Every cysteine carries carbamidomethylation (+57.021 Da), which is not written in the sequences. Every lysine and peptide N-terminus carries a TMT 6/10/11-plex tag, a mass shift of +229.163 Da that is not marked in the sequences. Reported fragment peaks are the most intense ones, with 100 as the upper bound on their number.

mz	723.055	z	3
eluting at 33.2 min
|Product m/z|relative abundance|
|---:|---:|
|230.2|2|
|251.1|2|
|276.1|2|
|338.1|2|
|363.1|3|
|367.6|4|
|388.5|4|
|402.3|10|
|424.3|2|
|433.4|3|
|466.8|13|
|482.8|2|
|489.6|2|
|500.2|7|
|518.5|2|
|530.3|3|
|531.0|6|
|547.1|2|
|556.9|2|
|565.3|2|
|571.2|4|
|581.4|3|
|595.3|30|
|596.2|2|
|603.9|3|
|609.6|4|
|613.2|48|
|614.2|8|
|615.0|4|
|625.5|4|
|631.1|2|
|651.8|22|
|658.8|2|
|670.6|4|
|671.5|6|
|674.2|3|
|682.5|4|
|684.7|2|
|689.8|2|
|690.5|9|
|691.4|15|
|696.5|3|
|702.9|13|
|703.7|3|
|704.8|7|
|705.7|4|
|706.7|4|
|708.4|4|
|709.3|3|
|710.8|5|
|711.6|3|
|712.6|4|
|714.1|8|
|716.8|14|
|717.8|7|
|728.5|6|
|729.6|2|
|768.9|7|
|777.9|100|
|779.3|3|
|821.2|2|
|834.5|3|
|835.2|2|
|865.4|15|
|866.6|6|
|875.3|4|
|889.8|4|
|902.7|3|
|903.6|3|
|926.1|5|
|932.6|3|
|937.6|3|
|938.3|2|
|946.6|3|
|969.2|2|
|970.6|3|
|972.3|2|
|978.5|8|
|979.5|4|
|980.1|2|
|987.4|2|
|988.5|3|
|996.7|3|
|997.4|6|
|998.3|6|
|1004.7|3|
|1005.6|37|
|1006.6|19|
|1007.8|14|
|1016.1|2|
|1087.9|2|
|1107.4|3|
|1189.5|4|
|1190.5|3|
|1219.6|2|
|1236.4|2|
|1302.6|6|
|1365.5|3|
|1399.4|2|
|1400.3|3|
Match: SKEEQELHDIHSTR
Conf.: confident, 99%
Runners-up: none
Mods: only the fixed ones
Molecular formula: C86[13C]8H153N25[15N]2O31
Calculated monoisotopic mass: 2166.1435 Da
Matched intensity: 45%
Bonds covered: 10 of 13
Order not fixed by the main ion series: K2-E3, H8-D9, T13-R14
Ion assignments: 276.1: y2; 363.1: y3; 500.2: y4; 613.2: y5; 865.4: y7; 978.5: y8; 1107.4: y9; 926.1: y13++; 402.3: b3++; 932.6: b4; 466.8: b4++; 1189.5: b6; 595.3: b6++; 1302.6: b7; 651.8: b7++; 777.9: b9++; 834.5: b10++; 946.6: b12++; 614.2: y5 M+1; 979.5: y8 M+1; 1190.5: b6 M+1

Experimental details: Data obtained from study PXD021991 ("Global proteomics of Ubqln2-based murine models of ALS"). Organisms in this study: Homo sapiens and Mus musculus. Sample conditions: material: hippocampus; tmt channels: Ubqln2 knockout and wild type littermates mixed; method: TMT10-plex SPS-MS3, Orbitrap Fusion; fraction: 9. Proteins were subjected to digestion with trypsin. Fragmentation mode: CID. Fragment tolerance: 0.5 m/z.